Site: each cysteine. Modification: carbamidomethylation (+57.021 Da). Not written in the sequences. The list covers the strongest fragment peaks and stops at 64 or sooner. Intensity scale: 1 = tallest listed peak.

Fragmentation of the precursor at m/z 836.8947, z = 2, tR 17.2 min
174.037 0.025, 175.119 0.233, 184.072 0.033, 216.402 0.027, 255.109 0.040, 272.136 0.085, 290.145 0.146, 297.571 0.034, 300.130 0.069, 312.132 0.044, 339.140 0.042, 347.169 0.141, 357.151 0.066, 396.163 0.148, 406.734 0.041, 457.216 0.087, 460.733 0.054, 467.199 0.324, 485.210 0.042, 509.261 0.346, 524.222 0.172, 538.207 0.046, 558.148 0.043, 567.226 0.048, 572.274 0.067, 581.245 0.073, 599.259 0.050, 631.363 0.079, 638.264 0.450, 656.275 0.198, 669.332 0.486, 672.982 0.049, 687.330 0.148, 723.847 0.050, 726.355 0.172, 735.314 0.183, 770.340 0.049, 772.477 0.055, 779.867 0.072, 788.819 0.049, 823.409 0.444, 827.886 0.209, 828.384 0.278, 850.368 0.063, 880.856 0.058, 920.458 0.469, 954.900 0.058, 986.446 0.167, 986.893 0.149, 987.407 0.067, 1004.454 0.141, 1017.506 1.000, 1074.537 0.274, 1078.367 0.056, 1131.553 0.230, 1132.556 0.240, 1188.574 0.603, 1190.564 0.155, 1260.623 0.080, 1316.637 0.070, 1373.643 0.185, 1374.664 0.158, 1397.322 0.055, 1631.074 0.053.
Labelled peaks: 175.119 -> y1, 290.145 -> y2, 347.169 -> y3, 572.274 -> y6, 669.332 -> y7, 726.355 -> y8, 823.409 -> y9, 920.458 -> y10, 1017.506 -> y11, 509.261 -> y11++, 1074.537 -> y12, 1131.553 -> y13, 1188.574 -> y14, 1316.637 -> y16, 1373.643 -> y17, 687.330 -> y17++, 779.867 -> y20++, 300.130 -> b5, 357.151 -> b6, 485.210 -> b8, 599.259 -> b10, 656.275 -> b11, 850.368 -> b13, 1004.454 -> b15, 272.136 -> y2-H2O, 457.216 -> y5-H2O, 339.140 -> b6-H2O, 396.163 -> b7-H2O, 467.199 -> b8-H2O, 524.222 -> b9-H2O, 581.245 -> b10-H2O, 638.264 -> b11-H2O, 735.314 -> b12-H2O, 986.446 -> b15-H2O, 827.886 -> precursor-H2O++, 828.384 -> precursor-NH3++, 1132.556 -> y13 isotope
Suggested sequence: GGGGAGGAGGGPPPGPPGAGDR, probability 99%
PTMs: none
Calculated mass: 1671.7713 Da
Mass error: +2.1 ppm
Explained intensity: 83%
Backbone bonds with an ion: 15 of 21
Protein's organism: Homo sapiens
Order taken from the database: G3-A5, G7-A8, P17-A19

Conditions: Species: Homo sapiens. Conditions of this sample: run type: fraction series; strain: Jurkat; material: cell lysate; extract: ubiquitinated peptides (COFRADIC enrichment); method: Q Exactive. Fragmentation mode: HCD.